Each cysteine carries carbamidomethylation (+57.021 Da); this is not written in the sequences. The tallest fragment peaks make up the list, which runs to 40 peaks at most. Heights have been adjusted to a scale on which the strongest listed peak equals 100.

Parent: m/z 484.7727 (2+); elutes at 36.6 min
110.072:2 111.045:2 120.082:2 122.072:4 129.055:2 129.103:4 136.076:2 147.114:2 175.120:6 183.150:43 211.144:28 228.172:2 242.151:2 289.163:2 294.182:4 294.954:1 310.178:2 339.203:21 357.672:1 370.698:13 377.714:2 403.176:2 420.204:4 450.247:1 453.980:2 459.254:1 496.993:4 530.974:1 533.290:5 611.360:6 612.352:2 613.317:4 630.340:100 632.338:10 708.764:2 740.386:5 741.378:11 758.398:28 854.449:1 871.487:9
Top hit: PLQPLMNR, high, 99%
Elemental formula: C42H73N13O11S; Calculated mass: 967.5273 Da; Explained intensity: 77%; Backbone bonds with an ion: 7 of 7
Annotated peaks:
  630.340 y5
  183.150 a2
  211.144 b2
  758.398 y6
  339.203 b3
  741.378 y6-NH3
  871.487 y7
  175.120 y1
  533.290 y4
  613.317 y5-NH3
  420.204 y3
  289.163 y2
  242.151 internal-LQ
  403.176 y3-NH3
  854.449 y7-NH3

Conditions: Sample organism: Homo sapiens. For digestion, trypsin was used. Note that fragmentation was by HCD.